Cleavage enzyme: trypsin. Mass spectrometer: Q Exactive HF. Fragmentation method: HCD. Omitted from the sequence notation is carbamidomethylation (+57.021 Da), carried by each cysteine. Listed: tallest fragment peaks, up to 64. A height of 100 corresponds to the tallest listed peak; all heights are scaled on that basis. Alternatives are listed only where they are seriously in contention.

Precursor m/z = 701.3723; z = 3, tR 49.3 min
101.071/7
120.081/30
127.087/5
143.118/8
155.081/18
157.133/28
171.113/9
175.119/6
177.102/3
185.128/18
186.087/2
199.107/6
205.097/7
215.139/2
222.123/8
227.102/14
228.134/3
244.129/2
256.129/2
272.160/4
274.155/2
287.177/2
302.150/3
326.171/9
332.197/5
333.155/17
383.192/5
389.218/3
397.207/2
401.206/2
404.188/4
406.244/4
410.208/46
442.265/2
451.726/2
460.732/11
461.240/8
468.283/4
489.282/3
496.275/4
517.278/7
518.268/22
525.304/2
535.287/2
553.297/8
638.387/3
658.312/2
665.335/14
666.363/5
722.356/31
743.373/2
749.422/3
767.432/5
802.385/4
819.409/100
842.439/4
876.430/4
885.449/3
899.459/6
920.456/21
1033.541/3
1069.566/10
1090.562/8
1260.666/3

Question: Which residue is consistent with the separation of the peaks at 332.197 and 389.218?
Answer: The separation is 57.021, consistent with glycine (G) at residue mass 57.021.

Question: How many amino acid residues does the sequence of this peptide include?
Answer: 21 residues long.

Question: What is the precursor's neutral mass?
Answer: First m/z − 1.00728, then × 3: 2101.095 Da.

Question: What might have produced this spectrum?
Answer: AIFGQPEVGLGITPGFGGTQR
Reliability: 0.99

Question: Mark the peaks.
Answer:
* 819.409 = y(8)
* 410.208 = y(8)++
* 722.356 = y(7)
* 120.081 = F immonium
* 157.133 = a(2)
* 518.268 = y(5)
* 920.456 = y(9)
* 155.081 = int(PG)
* 185.128 = b(2)
* 333.155 = int(FGQ)
* 227.102 = int(PE)
* 665.335 = y(6)
* 460.732 = y(9)++
* 1069.566 = b(11)
* 326.171 = int(PEV)
* 171.113 = int(GL)
* 222.123 = y(4)-H2O++
* 1090.562 = y(11)
* 143.118 = int(GL-CO)
* 553.297 = int(PEVGLG)
* 205.097 = int(FG)
* 101.071 = Q immonium
* 517.278 = b(5)
* 175.119 = y(1)
* 199.107 = int(TP)
* 899.459 = b(9)
* 127.087 = int(PG-CO)
* 332.197 = b(3)
* 383.192 = int(PEVG)
* 496.275 = int(PEVGL)
* 802.385 = y(8)-NH3
* 272.160 = int(GIT)
* 842.439 = b(8)
* 389.218 = b(4)
* 1260.666 = y(13)
* 177.102 = int(FG-CO)
* 302.150 = int(PGF)
* 228.134 = int(GLG)
* 489.282 = a(5)
* 1033.541 = y(10)
* 401.206 = y(8)-H2O++
* 743.373 = b(7)
* 256.129 = int(TPG)
* 215.139 = int(IT)
* 451.726 = y(9)-H2O++
* 186.087 = int(GQ)